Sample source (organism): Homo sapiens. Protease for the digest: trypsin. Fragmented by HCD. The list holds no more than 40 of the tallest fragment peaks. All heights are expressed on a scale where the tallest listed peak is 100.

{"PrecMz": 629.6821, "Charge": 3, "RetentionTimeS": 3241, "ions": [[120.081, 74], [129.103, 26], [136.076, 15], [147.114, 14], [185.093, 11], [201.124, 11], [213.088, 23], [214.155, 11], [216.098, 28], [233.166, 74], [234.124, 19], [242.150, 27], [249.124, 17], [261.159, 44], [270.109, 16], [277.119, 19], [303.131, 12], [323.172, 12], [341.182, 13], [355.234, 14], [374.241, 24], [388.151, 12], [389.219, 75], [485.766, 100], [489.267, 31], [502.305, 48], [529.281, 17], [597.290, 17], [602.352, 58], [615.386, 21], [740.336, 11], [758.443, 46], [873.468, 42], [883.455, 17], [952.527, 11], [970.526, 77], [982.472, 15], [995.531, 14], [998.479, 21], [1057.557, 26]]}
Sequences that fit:
* FIQLLSQSPDGVLDLNK	99%
Modified residues: none
Elemental formula: C85H139N21O27
Precursor error: +5.1 ppm
Share of listed intensity explained: 83%
Bonds covered: 12 of 16
Source protein: Transcription factor E2F3 (E2F3, O00716)
Annotated peaks:
m/z 147.114: y1
m/z 374.241: y3
m/z 489.267: y4
m/z 602.352: y5
m/z 758.443: y7
m/z 873.468: y8
m/z 970.526: y9
m/z 485.766: y9(2+)
m/z 1057.557: y10
m/z 529.281: y10(2+)
m/z 261.159: b2
m/z 389.219: b3
m/z 502.305: b4
m/z 615.386: b5
m/z 129.103: y1-H2O
m/z 233.166: a2
m/z 185.093: int(SP)
m/z 201.124: int(LS)
m/z 213.088: int(PD)
m/z 214.155: int(IQ-CO)
m/z 216.098: int(SQ)
m/z 242.150: int(IQ)
m/z 270.109: int(PDG)
m/z 303.131: int(SQS)
m/z 355.234: int(IQL)
m/z 597.290: int(PDGVLD)
m/z 120.081: immonium F